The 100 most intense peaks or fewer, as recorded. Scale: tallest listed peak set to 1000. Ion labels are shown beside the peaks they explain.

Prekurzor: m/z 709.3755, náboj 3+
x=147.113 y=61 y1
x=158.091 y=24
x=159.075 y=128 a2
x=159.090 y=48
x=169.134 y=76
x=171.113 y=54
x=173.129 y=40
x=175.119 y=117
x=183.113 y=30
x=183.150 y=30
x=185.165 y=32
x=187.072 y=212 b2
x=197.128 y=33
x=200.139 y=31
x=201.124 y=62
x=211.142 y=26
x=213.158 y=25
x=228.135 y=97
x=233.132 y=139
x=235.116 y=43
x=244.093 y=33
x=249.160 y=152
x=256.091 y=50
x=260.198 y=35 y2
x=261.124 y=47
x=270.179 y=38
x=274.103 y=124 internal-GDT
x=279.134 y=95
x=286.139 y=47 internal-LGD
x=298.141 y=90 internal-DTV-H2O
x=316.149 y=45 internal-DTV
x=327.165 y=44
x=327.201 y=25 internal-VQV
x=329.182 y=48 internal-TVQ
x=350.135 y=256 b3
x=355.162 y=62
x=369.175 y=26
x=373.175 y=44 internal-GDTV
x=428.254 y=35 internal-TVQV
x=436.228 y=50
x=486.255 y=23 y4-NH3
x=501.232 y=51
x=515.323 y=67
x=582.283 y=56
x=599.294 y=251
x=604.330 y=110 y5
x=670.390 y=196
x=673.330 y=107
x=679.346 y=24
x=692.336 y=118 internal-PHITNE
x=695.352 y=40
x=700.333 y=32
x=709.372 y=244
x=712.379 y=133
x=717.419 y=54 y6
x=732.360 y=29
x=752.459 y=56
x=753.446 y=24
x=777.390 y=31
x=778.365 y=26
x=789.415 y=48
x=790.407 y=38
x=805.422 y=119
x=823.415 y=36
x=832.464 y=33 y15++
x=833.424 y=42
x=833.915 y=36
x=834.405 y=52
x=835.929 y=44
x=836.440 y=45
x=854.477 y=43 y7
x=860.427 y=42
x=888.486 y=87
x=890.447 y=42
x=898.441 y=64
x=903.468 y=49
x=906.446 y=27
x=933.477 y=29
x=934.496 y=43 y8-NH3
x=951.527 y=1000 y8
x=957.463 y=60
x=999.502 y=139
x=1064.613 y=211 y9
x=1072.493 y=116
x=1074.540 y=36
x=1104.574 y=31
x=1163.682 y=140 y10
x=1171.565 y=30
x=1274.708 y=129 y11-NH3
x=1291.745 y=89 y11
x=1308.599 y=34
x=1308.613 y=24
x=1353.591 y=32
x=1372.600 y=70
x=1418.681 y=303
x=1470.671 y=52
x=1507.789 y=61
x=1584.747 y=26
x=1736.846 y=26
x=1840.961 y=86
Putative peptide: GEYLGDTVQVIPHITNEIK, probability 99%
Modified residues: none; Theoretical neutral mass: 2125.1055 Da; Matched intensity: 40%; Backbone bonds with an ion: 12 of 18; Source protein: CTP synthase (pyrG, A0ABY3ZAP3); Location: 111-129; Organism: Streptomyces rimosus; Observed mass: 2125.105 Da; Order taken from the database: G1-E2, G5-V8, T15-E17

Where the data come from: This one is from Streptomyces rimosus subsp. rimosus. Conditions of this sample: material: cells. Digestion of the proteins employed trypsin. Recorded on Q Exactive HF. Fragment peaks have been charge-reduced to 1+ wherever their charge could be determined.